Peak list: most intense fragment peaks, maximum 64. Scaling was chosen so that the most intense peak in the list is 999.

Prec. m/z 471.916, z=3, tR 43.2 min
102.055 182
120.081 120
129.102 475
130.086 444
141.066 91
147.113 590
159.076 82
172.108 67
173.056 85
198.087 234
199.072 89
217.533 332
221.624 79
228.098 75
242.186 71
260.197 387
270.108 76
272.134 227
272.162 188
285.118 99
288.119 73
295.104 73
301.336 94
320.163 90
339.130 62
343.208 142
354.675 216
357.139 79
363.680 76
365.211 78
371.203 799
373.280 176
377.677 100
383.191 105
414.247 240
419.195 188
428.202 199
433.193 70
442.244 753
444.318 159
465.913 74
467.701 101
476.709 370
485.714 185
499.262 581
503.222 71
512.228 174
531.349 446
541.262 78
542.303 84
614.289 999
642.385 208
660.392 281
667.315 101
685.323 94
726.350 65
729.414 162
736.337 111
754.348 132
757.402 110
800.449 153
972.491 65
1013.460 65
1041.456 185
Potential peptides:
1. RDVAGDAS(-h2o)ESALLK (high)
Mods: dehydration on S8; Monoisotopic mass: 1412.7260 Da; From protein: Sodium/potassium-transporting ATPase subunit alpha-3 (Atp1a3, Q6PIC6); Position in protein: 435-448; Organism: Mus musculus
Matched peaks:
- 147.113: y1+
- 260.197: y2+
- 373.280: y3+
- 444.318: y4+
- 531.349: y5+
- 660.392: y6+
- 729.414: y7+
- 365.211: y7++
- 800.449: y8+
- 972.491: y10+
- 272.134: b2+
- 371.203: b3+
- 442.244: b4+
- 221.624: b4++
- 499.262: b5+
- 614.289: b6+
- 685.323: b7+
- 754.348: b8+
- 377.677: b8++
- 485.714: b10++
- 1041.456: b11+
- 129.102: y1-H2O+
- 130.086: y1-NH3+
- 242.186: y2-H2O+
- 642.385: y6-H2O+
- 667.315: b7-H2O+
- 736.337: b8-H2O+
- 433.193: b9-H2O++
- 476.709: b10-H2O++
- 512.228: b11-H2O++
- 343.208: a3+
- 414.247: a4+
- 726.350: a8+
- 1013.460: a11+
- 465.913: precursor-H2O+++
- 141.066: internal-AS(-h2o)
- 159.076: internal-SA
- 173.056: internal-GD
- 199.072: internal-S(-h2o)E
- 270.108: internal-AS(-h2o)E
- 272.162: internal-SAL
- 288.119: internal-ESA
- 357.139: internal-AS(-h2o)ES
- 102.055: imm. E

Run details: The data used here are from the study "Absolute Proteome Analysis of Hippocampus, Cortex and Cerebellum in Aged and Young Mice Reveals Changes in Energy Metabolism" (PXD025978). The sample was sourced from Mus musculus. Label-free total protein approach proteomics comparing young (1 month) and aged (22 month) mouse brains. Hippocampus, frontal cortex and cerebellum from five animals per age group were analysed to assess age-related changes in energy metabolism and neurotransmission proteins. Experimental condition: strain: C57BL/10J; extract: SDS lysate, MED FASP LysC and trypsin digest. Proteins were digested with trypsin. Setup: Q Exactive HF, HCD.